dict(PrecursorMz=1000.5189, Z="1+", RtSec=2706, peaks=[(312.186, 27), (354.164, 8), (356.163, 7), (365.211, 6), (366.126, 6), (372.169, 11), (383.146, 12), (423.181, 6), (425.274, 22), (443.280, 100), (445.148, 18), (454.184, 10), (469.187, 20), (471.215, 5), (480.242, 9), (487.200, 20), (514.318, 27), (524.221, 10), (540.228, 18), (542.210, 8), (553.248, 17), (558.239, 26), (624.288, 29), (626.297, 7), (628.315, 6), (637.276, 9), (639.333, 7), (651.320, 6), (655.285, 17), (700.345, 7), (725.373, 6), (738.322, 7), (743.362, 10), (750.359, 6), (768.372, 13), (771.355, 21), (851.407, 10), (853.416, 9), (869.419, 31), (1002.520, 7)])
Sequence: EELDAPLTL (confident, 99%)
Modifications: none
Monoisotopic mass: 999.5124 Da
Error: -0.8 ppm
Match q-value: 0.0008
Species: Homo sapiens
Precursor neutral mass: 999.512 Da
Order not shown by the fragments: E1-L3
What each peak is: PLT internal = 312.186; b3 = 372.169; y4-H2O = 425.274; y4 = 443.280; b4-H2O = 469.187; b4 = 487.200; y5 = 514.318; b5-H2O = 540.228; b5 = 558.239; b6-H2O = 637.276; b6 = 655.285; b7-H2O = 750.359; b7 = 768.372; b8-H2O = 851.407; b8 = 869.419

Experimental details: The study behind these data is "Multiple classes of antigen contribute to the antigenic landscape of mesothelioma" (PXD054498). Sample species: Homo sapiens. Enzyme field: none; sample not digested. Measurements were performed with Bruker Daltonics timsTOF series as the instrument.